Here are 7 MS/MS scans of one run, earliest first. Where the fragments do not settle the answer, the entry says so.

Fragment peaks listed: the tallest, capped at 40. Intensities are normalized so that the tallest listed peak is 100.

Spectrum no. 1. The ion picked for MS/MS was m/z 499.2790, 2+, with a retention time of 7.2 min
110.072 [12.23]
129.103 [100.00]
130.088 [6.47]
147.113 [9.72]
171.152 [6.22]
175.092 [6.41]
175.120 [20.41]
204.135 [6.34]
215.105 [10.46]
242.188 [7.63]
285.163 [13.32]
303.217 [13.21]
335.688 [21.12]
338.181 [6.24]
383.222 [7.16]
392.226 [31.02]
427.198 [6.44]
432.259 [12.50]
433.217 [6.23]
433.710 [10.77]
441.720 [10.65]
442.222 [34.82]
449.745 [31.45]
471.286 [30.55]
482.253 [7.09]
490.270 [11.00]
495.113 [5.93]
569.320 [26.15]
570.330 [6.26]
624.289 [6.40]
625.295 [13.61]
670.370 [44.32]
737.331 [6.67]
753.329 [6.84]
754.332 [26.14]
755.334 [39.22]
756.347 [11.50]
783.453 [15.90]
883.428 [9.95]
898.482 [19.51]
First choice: VDITHEKR
How sure: high
Modified residues: none
Mass error: +8.2 ppm
Bonds covered: 7 of 7
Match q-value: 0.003
Termini: one end was not made by the enzyme
Residues whose order the peaks leave open: none
Identified fragments:
110.072 [12.23] (immonium H)
129.103 [100.00] (none)
130.088 [6.47] (none)
147.113 [9.72] (none)
171.152 [6.22] (none)
175.092 [6.41] (none)
175.120 [20.41] (y1)
204.135 [6.34] (none)
215.105 [10.46] (b2)
242.188 [7.63] (none)
285.163 [13.32] (y4++)
303.217 [13.21] (y2)
335.688 [21.12] (y5++)
338.181 [6.24] (none)
383.222 [7.16] (y6-H2O++)
392.226 [31.02] (y6++)
427.198 [6.44] (none)
432.259 [12.50] (y3)
433.217 [6.23] (none)
433.710 [10.77] (none)
441.720 [10.65] (none)
442.222 [34.82] (none)
449.745 [31.45] (y7++)
471.286 [30.55] (none)
482.253 [7.09] (none)
490.270 [11.00] (precursor-H2O++)
495.113 [5.93] (none)
569.320 [26.15] (y4)
570.330 [6.26] (none)
624.289 [6.40] (none)
625.295 [13.61] (none)
670.370 [44.32] (y5)
737.331 [6.67] (none)
753.329 [6.84] (none)
754.332 [26.14] (none)
755.334 [39.22] (none)
756.347 [11.50] (none)
783.453 [15.90] (y6)
883.428 [9.95] (none)
898.482 [19.51] (y7)

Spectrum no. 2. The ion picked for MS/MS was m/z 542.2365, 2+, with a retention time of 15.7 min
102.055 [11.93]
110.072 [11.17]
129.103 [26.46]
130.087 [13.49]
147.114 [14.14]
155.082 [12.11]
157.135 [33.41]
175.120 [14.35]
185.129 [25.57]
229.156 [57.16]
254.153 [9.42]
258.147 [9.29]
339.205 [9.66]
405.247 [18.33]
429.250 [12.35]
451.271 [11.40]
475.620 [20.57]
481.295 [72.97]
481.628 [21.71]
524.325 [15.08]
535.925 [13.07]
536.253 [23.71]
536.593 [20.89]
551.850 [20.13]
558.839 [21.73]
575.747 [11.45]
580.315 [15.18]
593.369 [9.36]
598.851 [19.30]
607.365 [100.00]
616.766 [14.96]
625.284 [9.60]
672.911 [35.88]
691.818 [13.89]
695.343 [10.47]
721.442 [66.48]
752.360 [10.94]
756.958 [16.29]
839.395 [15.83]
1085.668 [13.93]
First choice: EDSGDEYLR
How sure: fairly high
Modified residues: none
Mass error: +6.3 ppm
Bonds covered: 6 of 8
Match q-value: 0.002
Termini: one end was not made by the enzyme
Residues whose order the peaks leave open: E1-D2, Y7-L8
Identified fragments:
102.055 [11.93] (a1)
110.072 [11.17] (none)
129.103 [26.46] (none)
130.087 [13.49] (none)
147.114 [14.14] (none)
155.082 [12.11] (none)
157.135 [33.41] (none)
175.120 [14.35] (y1)
185.129 [25.57] (none)
229.156 [57.16] (none)
254.153 [9.42] (none)
258.147 [9.29] (none)
339.205 [9.66] (none)
405.247 [18.33] (none)
429.250 [12.35] (none)
451.271 [11.40] (y3)
475.620 [20.57] (none)
481.295 [72.97] (none)
481.628 [21.71] (none)
524.325 [15.08] (none)
535.925 [13.07] (none)
536.253 [23.71] (none)
536.593 [20.89] (none)
551.850 [20.13] (none)
558.839 [21.73] (none)
575.747 [11.45] (none)
580.315 [15.18] (y4)
593.369 [9.36] (none)
598.851 [19.30] (none)
607.365 [100.00] (none)
616.766 [14.96] (none)
625.284 [9.60] (none)
672.911 [35.88] (none)
691.818 [13.89] (none)
695.343 [10.47] (y5)
721.442 [66.48] (none)
752.360 [10.94] (y6)
756.958 [16.29] (none)
839.395 [15.83] (y7)
1085.668 [13.93] (none)

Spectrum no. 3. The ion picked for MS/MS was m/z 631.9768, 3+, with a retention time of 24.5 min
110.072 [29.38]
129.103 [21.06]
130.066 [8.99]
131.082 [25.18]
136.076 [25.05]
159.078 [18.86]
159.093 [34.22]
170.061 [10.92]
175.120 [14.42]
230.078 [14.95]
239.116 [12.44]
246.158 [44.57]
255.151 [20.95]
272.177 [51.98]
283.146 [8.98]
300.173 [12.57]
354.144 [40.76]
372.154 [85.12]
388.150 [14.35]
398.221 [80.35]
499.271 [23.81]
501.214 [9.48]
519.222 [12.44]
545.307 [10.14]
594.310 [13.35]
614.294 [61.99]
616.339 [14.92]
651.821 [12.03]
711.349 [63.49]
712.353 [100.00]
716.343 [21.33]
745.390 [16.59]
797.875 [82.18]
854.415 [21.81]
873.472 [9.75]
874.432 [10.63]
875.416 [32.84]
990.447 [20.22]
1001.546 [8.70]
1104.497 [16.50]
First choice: WLYEDGEQKEAALDAR
How sure: high
Modified residues: none
Mass error: +9.6 ppm
Bonds covered: 11 of 15
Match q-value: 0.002
Termini: one end was not made by the enzyme
Residues whose order the peaks leave open: G6-E7, Q8-K9, A12-D14
Identified fragments:
110.072 [29.38] (none)
129.103 [21.06] (none)
130.066 [8.99] (none)
131.082 [25.18] (none)
136.076 [25.05] (immonium Y)
159.078 [18.86] (none)
159.093 [34.22] (immonium W)
170.061 [10.92] (none)
175.120 [14.42] (y1)
230.078 [14.95] (none)
239.116 [12.44] (none)
246.158 [44.57] (y2)
255.151 [20.95] (none)
272.177 [51.98] (a2)
283.146 [8.98] (none)
300.173 [12.57] (b2)
354.144 [40.76] (none)
372.154 [85.12] (none)
388.150 [14.35] (none)
398.221 [80.35] (none)
499.271 [23.81] (none)
501.214 [9.48] (none)
519.222 [12.44] (none)
545.307 [10.14] (y5)
594.310 [13.35] (y11++)
614.294 [61.99] (none)
616.339 [14.92] (y6)
651.821 [12.03] (y12++)
711.349 [63.49] (none)
712.353 [100.00] (none)
716.343 [21.33] (y13++)
745.390 [16.59] (y7)
797.875 [82.18] (y14++)
854.415 [21.81] (y15++)
873.472 [9.75] (none)
874.432 [10.63] (none)
875.416 [32.84] (none)
990.447 [20.22] (none)
1001.546 [8.70] (y9)
1104.497 [16.50] (none)

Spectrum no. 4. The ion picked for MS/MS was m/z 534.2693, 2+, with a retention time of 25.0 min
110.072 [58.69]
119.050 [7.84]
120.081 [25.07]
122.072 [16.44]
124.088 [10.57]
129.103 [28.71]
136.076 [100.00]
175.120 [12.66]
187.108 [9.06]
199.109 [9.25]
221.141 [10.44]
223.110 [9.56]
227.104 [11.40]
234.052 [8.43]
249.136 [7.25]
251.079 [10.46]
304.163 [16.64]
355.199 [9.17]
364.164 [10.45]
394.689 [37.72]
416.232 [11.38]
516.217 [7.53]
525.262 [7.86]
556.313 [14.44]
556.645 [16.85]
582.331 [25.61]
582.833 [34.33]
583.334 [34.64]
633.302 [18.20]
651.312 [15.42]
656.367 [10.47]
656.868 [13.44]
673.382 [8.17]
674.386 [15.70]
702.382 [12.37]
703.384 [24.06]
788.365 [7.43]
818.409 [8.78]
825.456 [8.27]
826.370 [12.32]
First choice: no confident match

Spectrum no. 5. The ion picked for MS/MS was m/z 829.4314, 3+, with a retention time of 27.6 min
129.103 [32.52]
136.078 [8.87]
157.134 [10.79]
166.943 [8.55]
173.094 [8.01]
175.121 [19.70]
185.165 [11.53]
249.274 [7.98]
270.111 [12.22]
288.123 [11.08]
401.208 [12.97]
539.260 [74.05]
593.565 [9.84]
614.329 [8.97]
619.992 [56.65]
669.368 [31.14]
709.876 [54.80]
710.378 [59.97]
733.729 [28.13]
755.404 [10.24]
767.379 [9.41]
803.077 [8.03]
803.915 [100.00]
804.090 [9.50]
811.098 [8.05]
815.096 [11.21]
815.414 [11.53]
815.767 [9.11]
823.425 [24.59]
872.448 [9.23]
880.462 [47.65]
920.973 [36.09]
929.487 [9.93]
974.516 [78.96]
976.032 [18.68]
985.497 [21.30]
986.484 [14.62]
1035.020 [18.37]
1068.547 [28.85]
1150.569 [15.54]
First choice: GTELVEPGRELRPGDIIDYNSR
How sure: fairly high
Modified residues: none
Mass error: +6.5 ppm
Bonds covered: 9 of 21
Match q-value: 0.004
Termini: one end was not made by the enzyme
Residues whose order the peaks leave open: G1-E3, V5-E6, P7-E10, L11-R12, P13-D15, I17-D18, Y19-S21
Identified fragments:
129.103 [32.52] (none)
136.078 [8.87] (immonium Y)
157.134 [10.79] (none)
166.943 [8.55] (none)
173.094 [8.01] (none)
175.121 [19.70] (y1)
185.165 [11.53] (none)
249.274 [7.98] (none)
270.111 [12.22] (b3-H2O)
288.123 [11.08] (b3)
401.208 [12.97] (b4)
539.260 [74.05] (y4)
593.565 [9.84] (none)
614.329 [8.97] (none)
619.992 [56.65] (none)
669.368 [31.14] (b12++)
709.876 [54.80] (y12++)
710.378 [59.97] (y12++ isotope)
733.729 [28.13] (y19+++)
755.404 [10.24] (none)
767.379 [9.41] (y6)
803.077 [8.03] (none)
803.915 [100.00] (b15++)
804.090 [9.50] (none)
811.098 [8.05] (none)
815.096 [11.21] (none)
815.414 [11.53] (none)
815.767 [9.11] (none)
823.425 [24.59] (precursor-H2O+++)
872.448 [9.23] (y15-NH3++)
880.462 [47.65] (y7)
920.973 [36.09] (y16-NH3++)
929.487 [9.93] (y16++)
974.516 [78.96] (b18++)
976.032 [18.68] (none)
985.497 [21.30] (y17-NH3++)
986.484 [14.62] (none)
1035.020 [18.37] (y18-NH3++)
1068.547 [28.85] (b10)
1150.569 [15.54] (none)

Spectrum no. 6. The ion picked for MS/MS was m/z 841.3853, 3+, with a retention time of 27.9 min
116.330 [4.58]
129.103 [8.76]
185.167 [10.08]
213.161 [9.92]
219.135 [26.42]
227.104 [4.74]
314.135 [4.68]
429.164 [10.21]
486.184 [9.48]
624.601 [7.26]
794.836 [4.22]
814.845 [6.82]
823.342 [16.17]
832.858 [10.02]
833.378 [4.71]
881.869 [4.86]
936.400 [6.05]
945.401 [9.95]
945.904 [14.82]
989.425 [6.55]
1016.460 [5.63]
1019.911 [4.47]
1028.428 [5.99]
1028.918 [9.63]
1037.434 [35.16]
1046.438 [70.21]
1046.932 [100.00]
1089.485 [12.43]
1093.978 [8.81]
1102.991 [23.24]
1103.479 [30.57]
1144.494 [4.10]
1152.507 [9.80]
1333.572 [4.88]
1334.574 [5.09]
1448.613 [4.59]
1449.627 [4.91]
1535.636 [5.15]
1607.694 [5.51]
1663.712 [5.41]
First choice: ETVNNPHSHWMDGTGPESDIVIS
How sure: fairly high
Modified residues: none
Mass error: +6.4 ppm
Bonds covered: 8 of 22
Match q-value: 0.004
Termini: one end was not made by the enzyme
Residues whose order the peaks leave open: E1-H9, W10-M11, G13-G15, P16-E17, S18-D19, I22-S23
Identified fragments:
116.330 [4.58] (none)
129.103 [8.76] (none)
185.167 [10.08] (none)
213.161 [9.92] (none)
219.135 [26.42] (y2)
227.104 [4.74] (none)
314.135 [4.68] (internal PES)
429.164 [10.21] (internal PESD)
486.184 [9.48] (none)
624.601 [7.26] (none)
794.836 [4.22] (b14-H2O++)
814.845 [6.82] (none)
823.342 [16.17] (b15-H2O++)
832.858 [10.02] (none)
833.378 [4.71] (none)
881.869 [4.86] (none)
936.400 [6.05] (b17-H2O++)
945.401 [9.95] (b17++)
945.904 [14.82] (b17++ isotope)
989.425 [6.55] (none)
1016.460 [5.63] (b9)
1019.911 [4.47] (none)
1028.428 [5.99] (none)
1028.918 [9.63] (none)
1037.434 [35.16] (b19-H2O++)
1046.438 [70.21] (b19++)
1046.932 [100.00] (b19++ isotope)
1089.485 [12.43] (none)
1093.978 [8.81] (b20-H2O++)
1102.991 [23.24] (b20++)
1103.479 [30.57] (none)
1144.494 [4.10] (none)
1152.507 [9.80] (b21++)
1333.572 [4.88] (b11)
1334.574 [5.09] (b11 isotope)
1448.613 [4.59] (b12)
1449.627 [4.91] (b12 isotope)
1535.636 [5.15] (none)
1607.694 [5.51] (none)
1663.712 [5.41] (b15)

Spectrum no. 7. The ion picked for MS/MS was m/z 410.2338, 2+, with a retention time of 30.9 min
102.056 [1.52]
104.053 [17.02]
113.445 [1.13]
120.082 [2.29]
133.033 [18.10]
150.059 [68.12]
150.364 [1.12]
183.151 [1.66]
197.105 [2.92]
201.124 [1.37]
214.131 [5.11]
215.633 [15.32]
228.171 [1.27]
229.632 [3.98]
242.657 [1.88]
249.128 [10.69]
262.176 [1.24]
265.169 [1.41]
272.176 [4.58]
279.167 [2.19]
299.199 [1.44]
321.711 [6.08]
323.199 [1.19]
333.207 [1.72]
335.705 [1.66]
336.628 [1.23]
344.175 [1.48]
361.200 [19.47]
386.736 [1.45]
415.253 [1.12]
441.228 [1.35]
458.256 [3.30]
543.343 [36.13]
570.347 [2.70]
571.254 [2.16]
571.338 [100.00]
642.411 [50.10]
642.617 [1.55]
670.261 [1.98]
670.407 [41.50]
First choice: GRFPLVM
How sure: fairly high
Modified residues: none
Mass error: +7.0 ppm
Bonds covered: 5 of 6
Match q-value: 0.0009
Termini: one end was not made by the enzyme
Residues whose order the peaks leave open: G1-R2
Identified fragments:
102.056 [1.52] (none)
104.053 [17.02] (immonium M)
113.445 [1.13] (none)
120.082 [2.29] (immonium F)
133.033 [18.10] (none)
150.059 [68.12] (y1)
150.364 [1.12] (none)
183.151 [1.66] (none)
197.105 [2.92] (b2-NH3)
201.124 [1.37] (none)
214.131 [5.11] (b2)
215.633 [15.32] (none)
228.171 [1.27] (none)
229.632 [3.98] (b4++)
242.657 [1.88] (none)
249.128 [10.69] (y2)
262.176 [1.24] (none)
265.169 [1.41] (none)
272.176 [4.58] (none)
279.167 [2.19] (none)
299.199 [1.44] (none)
321.711 [6.08] (none)
323.199 [1.19] (none)
333.207 [1.72] (a3)
335.705 [1.66] (b6++)
336.628 [1.23] (none)
344.175 [1.48] (b3-NH3)
361.200 [19.47] (b3)
386.736 [1.45] (none)
415.253 [1.12] (none)
441.228 [1.35] (b4-NH3)
458.256 [3.30] (b4)
543.343 [36.13] (a5)
570.347 [2.70] (none)
571.254 [2.16] (none)
571.338 [100.00] (b5)
642.411 [50.10] (a6)
642.617 [1.55] (none)
670.261 [1.98] (none)
670.407 [41.50] (b6)

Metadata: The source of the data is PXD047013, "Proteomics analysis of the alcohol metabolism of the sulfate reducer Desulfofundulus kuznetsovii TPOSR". The biological source of the sample is Desulfofundulus sp. TPOSR. Sample details: strain: TPOSR (DSM 110707); genome: GCF_011393055.1; material: cells; treatment: methanol (20 mM) as electron donor; time: mid-exponential phase. Protease for the digest: trypsin. The mass spectrometer used was Orbitrap Exploris 480, with HCD as the fragmentation method.